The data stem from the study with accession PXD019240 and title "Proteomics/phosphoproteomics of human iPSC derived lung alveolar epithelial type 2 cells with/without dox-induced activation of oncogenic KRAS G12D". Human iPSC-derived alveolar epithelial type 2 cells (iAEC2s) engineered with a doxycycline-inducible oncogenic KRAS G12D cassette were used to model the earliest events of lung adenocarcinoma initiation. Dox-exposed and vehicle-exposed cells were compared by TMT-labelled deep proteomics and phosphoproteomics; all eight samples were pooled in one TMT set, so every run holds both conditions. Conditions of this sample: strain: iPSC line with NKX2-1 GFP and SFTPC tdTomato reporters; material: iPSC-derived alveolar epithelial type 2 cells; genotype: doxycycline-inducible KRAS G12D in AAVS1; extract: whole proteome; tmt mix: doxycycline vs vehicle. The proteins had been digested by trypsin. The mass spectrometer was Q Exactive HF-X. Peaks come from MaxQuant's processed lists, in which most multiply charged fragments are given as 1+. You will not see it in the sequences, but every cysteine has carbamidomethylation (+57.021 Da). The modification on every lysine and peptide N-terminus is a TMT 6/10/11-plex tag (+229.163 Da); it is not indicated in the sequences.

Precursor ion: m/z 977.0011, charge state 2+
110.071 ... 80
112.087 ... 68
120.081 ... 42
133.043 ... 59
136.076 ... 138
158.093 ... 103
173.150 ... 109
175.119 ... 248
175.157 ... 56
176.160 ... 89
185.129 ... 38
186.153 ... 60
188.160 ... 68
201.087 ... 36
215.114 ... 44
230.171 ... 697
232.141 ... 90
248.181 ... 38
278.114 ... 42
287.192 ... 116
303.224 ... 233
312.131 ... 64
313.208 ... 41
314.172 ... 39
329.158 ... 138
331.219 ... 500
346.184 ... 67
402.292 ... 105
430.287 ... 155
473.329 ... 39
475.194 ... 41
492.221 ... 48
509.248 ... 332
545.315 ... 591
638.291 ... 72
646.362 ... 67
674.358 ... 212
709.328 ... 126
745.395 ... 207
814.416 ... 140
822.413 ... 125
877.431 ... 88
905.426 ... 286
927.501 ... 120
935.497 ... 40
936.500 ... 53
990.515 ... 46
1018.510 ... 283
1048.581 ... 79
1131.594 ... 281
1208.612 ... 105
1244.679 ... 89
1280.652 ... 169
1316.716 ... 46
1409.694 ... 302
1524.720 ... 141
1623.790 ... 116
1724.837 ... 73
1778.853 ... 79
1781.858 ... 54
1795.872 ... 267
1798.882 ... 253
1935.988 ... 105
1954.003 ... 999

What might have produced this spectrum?
* TVDEACLLLAEYNGR: 99%

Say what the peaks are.
| m/z | ion |
|---|---|
| 112.09 | R-NH3 immonium |
| 133.04 | C(cam) immonium |
| 136.08 | Y immonium |
| 158.09 | y(1)-NH3 |
| 175.12 | y(1) |
| 185.13 | internal LA |
| 201.09 | internal EA |
| 215.11 | y(2)-NH3 |
| 230.17 | tag ion |
| 232.14 | y(2) |
| 278.11 | internal YN |
| 303.22 | a(1) |
| 314.17 | internal LAE |
| 329.16 | y(3)-NH3 |
| 331.22 | b(1) |
| 346.18 | y(3) |
| 402.29 | a(2) |
| 430.29 | b(2) |
| 492.22 | y(4)-NH3 |
| 509.25 | y(4) |
| 545.32 | b(3) |
| 638.29 | y(5) |
| 646.36 | a(4) |
| 674.36 | b(4) |
| 709.33 | y(6) |
| 745.40 | b(5) |
| 822.41 | y(7) |
| 877.43 | a(6) |
| 905.43 | b(6) |
| 935.50 | y(8) |
| 990.52 | a(7) |
| 1018.51 | b(7) |
| 1048.58 | y(9) |
| 1131.59 | b(8) |
| 1208.61 | y(10) |
| 1244.68 | b(9) |

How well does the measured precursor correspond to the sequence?
Calculated m/z: 977.0011; error: 0.0 ppm.

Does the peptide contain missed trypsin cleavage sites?
There are none.